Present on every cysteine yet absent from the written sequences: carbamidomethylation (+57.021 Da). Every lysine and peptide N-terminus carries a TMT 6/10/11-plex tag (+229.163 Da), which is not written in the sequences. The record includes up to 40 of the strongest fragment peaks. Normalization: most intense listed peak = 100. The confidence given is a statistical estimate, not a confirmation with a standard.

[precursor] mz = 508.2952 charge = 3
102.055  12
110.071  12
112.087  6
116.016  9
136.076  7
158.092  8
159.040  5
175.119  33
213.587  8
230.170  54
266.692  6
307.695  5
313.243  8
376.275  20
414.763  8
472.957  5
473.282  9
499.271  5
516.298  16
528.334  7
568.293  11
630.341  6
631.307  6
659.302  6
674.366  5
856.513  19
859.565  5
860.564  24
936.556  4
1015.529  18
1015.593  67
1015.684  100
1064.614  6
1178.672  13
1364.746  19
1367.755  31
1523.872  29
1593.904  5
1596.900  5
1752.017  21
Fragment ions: 230.17 intact tag, 175.12 y1, 158.09 y1-NH3, 112.09 R-NH3 immonium, 1064.61 b5, 936.56 b4
ID: DKFSQNIGR (prob. 90%)
Formula: C61[13C]8H113N17[15N]2O19 | Error: -2.1 ppm | Cleavages seen: 3 of 8 | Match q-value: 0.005 | Protein: MRG/MORF4L-binding protein (MRGBP, Q9NV56) | Position in protein: 62-70 | Organism: Homo sapiens | Measured neutral mass: 1521.864 Da | Residues whose order the peaks leave open: D1-S4, N6-G8

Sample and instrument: The sample was obtained from Homo sapiens. Experimental condition: material: esophageal biopsy; multiplexed: Barrett's esophagus, paired adjacent normal and non-Barrett's control biopsies. Digestion was done with trypsin. Instrument used: Q Exactive HF-X. These are deconvoluted peaks, so an ion of higher charge, the precursor included, can appear at its 1+ m/z.